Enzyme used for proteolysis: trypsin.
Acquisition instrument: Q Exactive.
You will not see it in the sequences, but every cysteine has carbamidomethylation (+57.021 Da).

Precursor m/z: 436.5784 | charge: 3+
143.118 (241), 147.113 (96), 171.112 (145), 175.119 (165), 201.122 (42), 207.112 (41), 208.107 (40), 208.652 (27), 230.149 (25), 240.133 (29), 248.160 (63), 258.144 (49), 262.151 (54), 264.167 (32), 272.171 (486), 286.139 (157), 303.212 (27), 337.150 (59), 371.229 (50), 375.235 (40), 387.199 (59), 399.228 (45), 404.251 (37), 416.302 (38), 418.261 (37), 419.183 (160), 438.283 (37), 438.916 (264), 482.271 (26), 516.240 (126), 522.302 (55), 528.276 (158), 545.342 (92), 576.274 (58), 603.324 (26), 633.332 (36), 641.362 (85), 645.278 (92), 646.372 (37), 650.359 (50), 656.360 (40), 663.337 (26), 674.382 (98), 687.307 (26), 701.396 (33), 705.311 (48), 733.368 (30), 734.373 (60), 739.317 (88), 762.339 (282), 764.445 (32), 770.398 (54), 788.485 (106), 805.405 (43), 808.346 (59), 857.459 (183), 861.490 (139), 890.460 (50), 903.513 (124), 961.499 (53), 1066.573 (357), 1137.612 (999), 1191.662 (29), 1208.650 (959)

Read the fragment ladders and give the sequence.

Precursor m/z = 436.5784, charge = 3+, neutral mass = 1306.713 Da.

For the y series, read from the C-terminus and start from water plus a proton (19.018):
y1 147.113: +128.095 = K
y2 248.160: +101.047 = T
y 418.261: +170.101 = a gap consistent with A + V, or G + L/I
y 788.485: +370.224 = a gap, not read here
y 903.513: +115.028 = D
y 1066.573: +163.060 = Y
y 1137.612: +71.039 = A
y 1208.650: +71.038 = A
From the last y ion to the whole peptide (MH+): 99.07 = V

b series read N-terminus first; origin at a proton (1.007):
b2 171.112: +170.105 = a gap consistent with A + V, or G + L/I
b 890.460: +719.348 = a gap, not read here
Beyond the last b ion, up to the whole peptide (MH+, less water): 399.25 = a gap, not read here

Result: VAAYD<370.224><170.101>TK, incomplete where a mass is shown.

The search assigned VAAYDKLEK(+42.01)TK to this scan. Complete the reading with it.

KLE weighs 370.222, for the gap of 370.224.
K(+42.01) weighs 170.106, for the gap of 170.101.
Its calculated mass is 1306.713 Da, and the precursor gives 1306.713.

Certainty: 0.90
Interpreted peaks: 143.118 = a2, 147.113 = y1, 171.112 = b2, 201.122 = y3-NH3^2, 230.149 = y2-H2O, 248.160 = y2, 371.229 = internal KLE, 387.199 = b4-H2O, 418.261 = y3, 788.485 = y6, 890.460 = b8, 903.513 = y7, 1066.573 = y8, 1137.612 = y9, 1208.650 = y10